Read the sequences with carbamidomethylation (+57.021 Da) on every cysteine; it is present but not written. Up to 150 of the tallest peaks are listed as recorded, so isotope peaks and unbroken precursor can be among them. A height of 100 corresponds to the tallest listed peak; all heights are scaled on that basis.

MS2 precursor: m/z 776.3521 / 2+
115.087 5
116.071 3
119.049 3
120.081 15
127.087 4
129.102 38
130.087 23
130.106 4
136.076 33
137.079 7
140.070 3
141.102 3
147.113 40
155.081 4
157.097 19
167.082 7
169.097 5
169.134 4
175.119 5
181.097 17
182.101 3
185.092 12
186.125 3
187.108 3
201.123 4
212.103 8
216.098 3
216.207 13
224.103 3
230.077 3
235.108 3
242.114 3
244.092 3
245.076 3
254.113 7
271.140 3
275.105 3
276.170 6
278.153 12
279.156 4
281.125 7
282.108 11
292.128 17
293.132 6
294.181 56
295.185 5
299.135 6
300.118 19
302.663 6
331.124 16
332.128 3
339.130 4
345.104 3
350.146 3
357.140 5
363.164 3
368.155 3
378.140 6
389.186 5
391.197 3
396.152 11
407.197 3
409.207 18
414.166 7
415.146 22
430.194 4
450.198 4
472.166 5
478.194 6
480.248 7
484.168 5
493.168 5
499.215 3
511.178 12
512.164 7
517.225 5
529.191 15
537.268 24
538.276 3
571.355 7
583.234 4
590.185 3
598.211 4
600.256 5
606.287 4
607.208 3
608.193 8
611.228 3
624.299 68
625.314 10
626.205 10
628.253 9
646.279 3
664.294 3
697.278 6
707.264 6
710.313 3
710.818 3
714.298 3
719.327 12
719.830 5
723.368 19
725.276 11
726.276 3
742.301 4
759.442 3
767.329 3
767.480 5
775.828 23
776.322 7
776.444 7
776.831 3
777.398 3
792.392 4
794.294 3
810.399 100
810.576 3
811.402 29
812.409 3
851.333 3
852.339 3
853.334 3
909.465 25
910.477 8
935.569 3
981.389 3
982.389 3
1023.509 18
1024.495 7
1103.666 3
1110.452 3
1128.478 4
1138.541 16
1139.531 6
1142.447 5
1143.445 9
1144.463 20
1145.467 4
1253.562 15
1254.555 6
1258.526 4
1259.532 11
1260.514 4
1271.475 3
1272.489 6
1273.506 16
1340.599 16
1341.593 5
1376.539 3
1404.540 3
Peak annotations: 147.113: y1 +K | 294.181: y2 +F | 409.207: y3 +D | 480.248: y4 +A | 537.268: y5 +G | 624.299: y6 +S | 723.368: y7 +V | 810.399: y8 +S | 909.465: y9 +V | 1023.509: y10 +N | 1138.541: y11 +D | 1253.562: y12 +D | 1340.599: y13 +S | 719.327: y14++ +P | 212.103: b3 +GGP | 299.135: b4 +S | 414.166: b5 +D | 529.191: b6 +D | 742.301: b8 +NV | 1258.526: b14 | 129.102: y1-H2O | 130.087: y1-NH3 | 276.170: y2-H2O | 391.197: y3-H2O | 606.287: y6-H2O | 792.392: y8-H2O | 710.818: y14-NH3++ | 281.125: b4-H2O | 396.152: b5-H2O | 511.178: b6-H2O | 626.205: b7-NH3 | 725.276: b8-NH3 | 271.140: a4 | 127.087: int(GP-CO) | 155.081: int(GP) | 157.097: int(PS-CO) | 167.082: int(PS-H2O) | 169.097: int(VS-H2O) | 185.092: int(PS) | 187.108: int(VS) | 216.098: int(SGA) | 224.103: int(GPS-H2O) | 230.077: int(DN) | 242.114: int(GPS) | 244.092: int(GAD) | 282.108: int(PSD-H2O) | 300.118: int(PSD) | 331.124: int(SGAD) | 345.104: int(DDN) | 357.140: int(GPSD) | 415.146: int(PSDD) | 628.253: int(PSDDNV) | 120.081: imm. F | 130.106: y1-H2O iso1 | 295.185: y2 iso1 | 332.128: int(SGAD) iso1 | 719.830: y14++ iso1 | 726.276: b8-NH3 iso1 | 811.402: y8 iso1 | 812.409: y8 iso2 | 1254.555: y12 iso1 | 1341.593: y13 iso1
Shortlist:
1) GGPSDDNVSVSGADFK | high
Molecular formula: C64H98N18O27
Mass error: +3.1 ppm
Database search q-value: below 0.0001
Measured neutral mass: 1550.690 Da

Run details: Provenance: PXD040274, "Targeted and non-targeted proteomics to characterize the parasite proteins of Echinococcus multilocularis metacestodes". organism=Echinococcus multilocularis. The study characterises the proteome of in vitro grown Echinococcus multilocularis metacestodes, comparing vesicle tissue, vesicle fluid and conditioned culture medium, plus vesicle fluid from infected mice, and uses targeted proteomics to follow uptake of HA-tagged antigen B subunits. Recorded for this sample: material: metacestode vesicle tissue; method: nanoLC C18, Q Exactive, data-dependent label-free. The enzyme used for digestion was trypsin. Note that fragmentation was by HCD.